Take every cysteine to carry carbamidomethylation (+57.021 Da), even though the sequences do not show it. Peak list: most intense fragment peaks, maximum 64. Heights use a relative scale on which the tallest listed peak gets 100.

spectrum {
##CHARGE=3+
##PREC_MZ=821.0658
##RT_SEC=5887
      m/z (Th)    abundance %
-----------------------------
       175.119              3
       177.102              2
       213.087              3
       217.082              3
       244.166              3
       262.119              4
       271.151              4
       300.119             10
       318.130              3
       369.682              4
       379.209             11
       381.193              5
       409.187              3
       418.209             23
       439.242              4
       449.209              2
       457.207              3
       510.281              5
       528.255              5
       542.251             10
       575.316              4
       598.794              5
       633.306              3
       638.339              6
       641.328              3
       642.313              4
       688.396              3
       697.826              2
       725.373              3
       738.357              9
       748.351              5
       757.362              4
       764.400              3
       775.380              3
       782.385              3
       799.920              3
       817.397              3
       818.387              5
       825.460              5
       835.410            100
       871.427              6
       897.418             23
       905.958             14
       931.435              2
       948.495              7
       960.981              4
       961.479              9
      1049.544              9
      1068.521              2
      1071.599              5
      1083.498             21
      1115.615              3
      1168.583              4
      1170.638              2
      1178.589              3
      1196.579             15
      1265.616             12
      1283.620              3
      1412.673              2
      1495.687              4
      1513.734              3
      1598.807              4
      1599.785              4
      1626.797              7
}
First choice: RNPAAQSGDWISETLPPFDFGR, almost certain, 99%
Modified residues: none | Elemental formula: C110H161N31O34 | Monoisotopic mass: 2460.1822 Da | Error: -2.7 ppm | Bond coverage: 16 of 21 | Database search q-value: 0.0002 | Precursor neutral mass: 2460.176 Da
Assignments:
175.119 → y1
217.082 → internal SE
271.151 → b2
300.119 → internal SET-H2O
318.130 → internal SET
369.682 → y6++
379.209 → y3
418.209 → y7++
439.242 → b4
449.209 → b9++
457.207 → internal PPFD
510.281 → b5
542.251 → b10++
598.794 → b11++
633.306 → y11++
638.339 → b6
642.313 → b12++
697.826 → b13-H2O++
725.373 → b7
738.357 → y6
748.351 → b14-H2O++
757.362 → b14++
782.385 → b8
817.397 → y7-H2O
818.387 → y7-NH3
835.410 → y7
897.418 → b9
948.495 → y8
1049.544 → y9
1083.498 → b10
1168.583 → a11
1178.589 → y10
1196.579 → b11
1265.616 → y11
1283.620 → b12
1412.673 → b13
1495.687 → b14-H2O
1626.797 → b15

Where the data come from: The sample was taken from Methylocystis hydrogenophila. Recorded for this sample: strain: SC2; material: cells. Proteins were proteolysed with trypsin. Data acquired on Q Exactive.